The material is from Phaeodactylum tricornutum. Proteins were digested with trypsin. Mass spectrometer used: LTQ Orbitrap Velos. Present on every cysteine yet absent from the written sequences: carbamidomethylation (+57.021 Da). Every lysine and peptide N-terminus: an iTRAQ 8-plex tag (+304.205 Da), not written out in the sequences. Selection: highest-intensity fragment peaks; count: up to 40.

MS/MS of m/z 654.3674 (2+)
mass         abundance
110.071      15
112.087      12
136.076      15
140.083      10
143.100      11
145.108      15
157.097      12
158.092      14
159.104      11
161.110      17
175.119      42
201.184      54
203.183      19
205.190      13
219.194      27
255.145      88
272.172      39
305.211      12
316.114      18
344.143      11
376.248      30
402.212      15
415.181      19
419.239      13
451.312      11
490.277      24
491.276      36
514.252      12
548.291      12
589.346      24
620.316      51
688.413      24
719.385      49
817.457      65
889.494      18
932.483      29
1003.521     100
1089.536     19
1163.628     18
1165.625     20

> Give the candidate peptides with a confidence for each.
ADEVVAFPR
Confidence: very high
Other possibilities: n/a

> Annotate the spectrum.
175.12,y1
272.17,y2
419.24,y3
490.28,y4
589.35,y5
688.41,y6
817.46,y7
932.48,y8
376.25,b1
491.28,b2
620.32,b3
719.39,b4
889.49,b6
158.09,y1-NH3
255.15,y2-NH3
402.21,y3-NH3
344.14,internal DEV
112.09,immonium R-NH3
305.21,tag ion